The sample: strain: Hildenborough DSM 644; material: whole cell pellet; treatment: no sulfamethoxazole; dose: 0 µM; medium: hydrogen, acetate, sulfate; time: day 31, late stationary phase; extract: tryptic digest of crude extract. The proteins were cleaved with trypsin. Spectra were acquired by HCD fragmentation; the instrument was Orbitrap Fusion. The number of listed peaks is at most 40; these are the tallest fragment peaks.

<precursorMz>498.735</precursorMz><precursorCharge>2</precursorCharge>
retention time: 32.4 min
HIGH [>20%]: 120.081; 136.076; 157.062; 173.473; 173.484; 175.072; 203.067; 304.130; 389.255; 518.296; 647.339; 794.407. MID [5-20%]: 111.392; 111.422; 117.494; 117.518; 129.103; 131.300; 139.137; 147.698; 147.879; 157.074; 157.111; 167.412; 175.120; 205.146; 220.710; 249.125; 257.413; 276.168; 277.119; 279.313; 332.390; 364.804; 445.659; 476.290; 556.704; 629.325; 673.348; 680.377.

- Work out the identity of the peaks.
  - 175.12: y1
- 276.17: y2
- 389.26: y3
- 518.30: y4
- 647.34: y5
- 794.41: y6
- 203.07: b2
- 157.11: y1-H2O
- 629.33: y5-H2O
- 175.07: a2
- 249.13: internal FE-CO
- 277.12: internal FE
- 120.08: F immonium

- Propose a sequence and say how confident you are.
  SDFEEITR
How sure: confident

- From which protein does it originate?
  Large ribosomal subunit protein uL2 (rplB, Q72CH7), residues 19 to 26.

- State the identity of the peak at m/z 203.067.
  m/z 203.067 is b2: the first 2 residues (SD), charge 1+.